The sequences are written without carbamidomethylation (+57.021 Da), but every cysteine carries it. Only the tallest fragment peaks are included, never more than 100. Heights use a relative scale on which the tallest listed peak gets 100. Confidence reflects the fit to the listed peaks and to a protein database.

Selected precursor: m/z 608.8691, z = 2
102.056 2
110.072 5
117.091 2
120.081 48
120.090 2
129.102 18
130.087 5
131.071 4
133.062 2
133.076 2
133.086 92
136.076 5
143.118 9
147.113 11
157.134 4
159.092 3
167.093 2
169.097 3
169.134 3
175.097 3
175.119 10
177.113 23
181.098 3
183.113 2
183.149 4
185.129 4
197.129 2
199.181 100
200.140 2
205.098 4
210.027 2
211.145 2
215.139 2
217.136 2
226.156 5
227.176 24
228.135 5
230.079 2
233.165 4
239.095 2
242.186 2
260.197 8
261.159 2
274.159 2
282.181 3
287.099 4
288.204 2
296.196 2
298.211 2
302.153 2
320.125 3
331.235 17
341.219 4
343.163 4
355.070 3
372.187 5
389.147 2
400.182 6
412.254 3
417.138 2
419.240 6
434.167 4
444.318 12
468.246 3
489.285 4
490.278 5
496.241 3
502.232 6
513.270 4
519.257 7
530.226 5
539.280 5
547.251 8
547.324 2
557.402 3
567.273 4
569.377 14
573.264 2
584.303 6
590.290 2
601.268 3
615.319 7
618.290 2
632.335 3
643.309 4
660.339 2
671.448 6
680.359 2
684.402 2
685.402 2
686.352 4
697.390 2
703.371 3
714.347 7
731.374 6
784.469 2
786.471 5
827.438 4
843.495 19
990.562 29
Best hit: LIFGDNLLALK
ID confidence: 99%
Close rivals: none close
PTMs: none
Chemical formula: C58H97N13O15
Monoisotopic mass: 1215.7227 Da
Backbone bonds with an ion: 9 of 10
Source protein: site-specific DNA-methyltransferase (adenine-specific) (A1356_20135, A0A291IHZ9)
Location: 77-87
Measured neutral mass: 1215.724 Da
Residues whose order the peaks leave open: none
Annotated peaks: 147.113 y1, 260.197 y2, 331.235 y3, 444.318 y4, 557.402 y5, 671.448 y6, 786.471 y7, 843.495 y8, 990.562 y9, 227.176 b2, 660.339 b6, 129.102 y1-H2O, 130.087 y1-NH3, 242.186 y2-H2O, 643.309 b6-NH3, 199.181 a2, 157.134 internal LA-CO, 185.129 internal LA, 200.140 internal NL-CO, 205.098 internal FG, 228.135 internal NL, 230.079 internal DN, 233.165 internal IF-CO, 261.159 internal IF, 287.099 internal GDN, 298.211 internal LLA, 320.125 internal FGD, 341.219 internal NLL, 343.163 internal DNL, 400.182 internal GDNL, 412.254 internal NLLA, 434.167 internal FGDN, 120.081 immonium F

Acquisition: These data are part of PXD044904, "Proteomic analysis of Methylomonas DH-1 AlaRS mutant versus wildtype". In terms of species, the sample is from Methylomonas sp. Experimental condition: strain: DH-1; material: cells; medium: nitrate mineral salts medium with 20% methane. Cleaved with trypsin. Setup: Q Exactive Plus, HCD.